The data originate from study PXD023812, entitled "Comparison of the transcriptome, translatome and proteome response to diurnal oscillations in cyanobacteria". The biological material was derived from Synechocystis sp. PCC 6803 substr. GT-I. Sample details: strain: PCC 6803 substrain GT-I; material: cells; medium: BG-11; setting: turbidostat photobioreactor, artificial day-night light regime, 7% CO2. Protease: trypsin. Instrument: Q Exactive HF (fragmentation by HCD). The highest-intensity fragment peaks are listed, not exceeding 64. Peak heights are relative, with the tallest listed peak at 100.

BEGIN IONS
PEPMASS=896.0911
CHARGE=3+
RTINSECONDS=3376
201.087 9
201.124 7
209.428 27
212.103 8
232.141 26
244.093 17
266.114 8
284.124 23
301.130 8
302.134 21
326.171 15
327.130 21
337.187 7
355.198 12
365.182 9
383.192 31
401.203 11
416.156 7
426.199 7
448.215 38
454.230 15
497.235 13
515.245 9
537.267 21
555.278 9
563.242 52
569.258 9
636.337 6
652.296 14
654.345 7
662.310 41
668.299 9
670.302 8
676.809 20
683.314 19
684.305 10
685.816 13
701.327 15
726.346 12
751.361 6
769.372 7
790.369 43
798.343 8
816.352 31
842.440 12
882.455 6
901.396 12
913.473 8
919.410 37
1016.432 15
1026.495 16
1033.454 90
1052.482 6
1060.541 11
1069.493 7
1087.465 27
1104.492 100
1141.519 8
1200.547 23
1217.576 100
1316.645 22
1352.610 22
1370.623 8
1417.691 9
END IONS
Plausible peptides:
* EATVNWDPIDQTVLANEQVDSEGR (confidence 99%)
Precursor error: -0.1 ppm | Share of listed intensity explained: 78% | Bonds covered: 19 of 23 | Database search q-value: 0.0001 | Taxon: Synechocystis sp. | Order not shown by the fragments: E1-A2, P8-I9, S21-E22, G23-R24
Identified fragments:
* 201.087 = b2
* 201.124 = internal TV
* 232.141 = y2
* 244.093 = internal DQ
* 284.124 = b3-18
* 301.130 = internal NW
* 302.134 = b3
* 326.171 = internal DPI
* 383.192 = b4-18
* 401.203 = b4
* 416.156 = internal NWD
* 448.215 = y4
* 454.230 = internal PIDQ
* 497.235 = b5-18
* 515.245 = b5
* 555.278 = internal PIDQT
* 563.242 = y5
* 654.345 = internal PIDQTV
* 662.310 = y6
* 683.314 = b6-18
* 684.305 = b6-17
* 701.327 = b6
* 790.369 = y7
* 798.343 = b7-18
* 816.352 = b7
* 901.396 = y8-18
* 919.410 = y8
* 1016.432 = y9-17
* 1026.495 = b9
* 1033.454 = y9
* 1087.465 = y10-17
* 1104.492 = y10
* 1141.519 = b10
* 1200.547 = y11-17
* 1217.576 = y11
* 1316.645 = y12
* 1352.610 = b12-18
* 1370.623 = b12
* 1417.691 = y13